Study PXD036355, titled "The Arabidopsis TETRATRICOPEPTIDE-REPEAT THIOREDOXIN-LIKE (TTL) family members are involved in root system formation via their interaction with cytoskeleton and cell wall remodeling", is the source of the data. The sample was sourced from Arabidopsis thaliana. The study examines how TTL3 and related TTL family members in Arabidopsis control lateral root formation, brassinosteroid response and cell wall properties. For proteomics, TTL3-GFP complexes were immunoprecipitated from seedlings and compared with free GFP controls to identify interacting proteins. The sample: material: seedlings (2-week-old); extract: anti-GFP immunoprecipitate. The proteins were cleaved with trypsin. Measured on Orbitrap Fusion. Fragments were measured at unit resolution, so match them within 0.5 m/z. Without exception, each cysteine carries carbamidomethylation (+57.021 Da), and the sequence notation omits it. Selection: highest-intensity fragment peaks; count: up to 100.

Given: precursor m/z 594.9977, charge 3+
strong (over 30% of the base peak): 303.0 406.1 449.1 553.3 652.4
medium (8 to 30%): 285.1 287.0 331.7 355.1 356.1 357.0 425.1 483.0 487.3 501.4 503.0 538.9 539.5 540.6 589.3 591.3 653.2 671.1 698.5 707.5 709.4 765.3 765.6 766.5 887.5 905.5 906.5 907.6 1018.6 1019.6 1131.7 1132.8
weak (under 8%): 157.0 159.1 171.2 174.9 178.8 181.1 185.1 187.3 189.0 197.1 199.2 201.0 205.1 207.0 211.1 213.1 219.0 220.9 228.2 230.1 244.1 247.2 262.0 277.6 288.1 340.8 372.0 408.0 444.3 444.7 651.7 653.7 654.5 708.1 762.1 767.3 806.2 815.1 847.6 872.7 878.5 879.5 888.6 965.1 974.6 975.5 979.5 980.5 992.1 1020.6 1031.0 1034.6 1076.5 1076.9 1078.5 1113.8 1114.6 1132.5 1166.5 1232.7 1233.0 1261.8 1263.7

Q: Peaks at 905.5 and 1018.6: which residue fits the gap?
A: The residue matching the gap of 113.1 is leucine or isoleucine (L/I), residue mass 113.1.

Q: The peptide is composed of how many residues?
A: 16 amino acid residues.

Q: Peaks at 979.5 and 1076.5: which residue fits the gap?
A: Spacing 97.0 -> proline (P), residue mass 97.1.

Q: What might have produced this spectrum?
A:
1. FKVQGFPTILVFGSDK: 0.99

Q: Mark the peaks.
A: 244.1 -> y2-H2O+ | 406.1 -> y4+ | 538.9 -> y10++ | 553.3 -> y5+ | 589.3 -> p-H2O+++ | 652.4 -> y6+ | 653.2 -> y6+ 13C | 707.5 -> b6+ | 709.4 -> b13-NH3++ or b13-H2O++ | 765.3 -> y7+ | 878.5 -> y8+ | 887.5 -> b8-H2O+ | 888.6 -> b8-H2O+ 13C | 905.5 -> b8+ | 979.5 -> y9+ | 1018.6 -> b9+ | 1076.5 -> y10+ | 1131.7 -> b10+

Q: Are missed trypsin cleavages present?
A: 1 altogether: after K2.

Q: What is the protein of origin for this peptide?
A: Protein disulfide-isomerase like 2-2 (PDIL2-2, Q9MAU6), residues 235 to 250 (shared; other genes: 3).

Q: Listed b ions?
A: b6, b8, b9 and b10.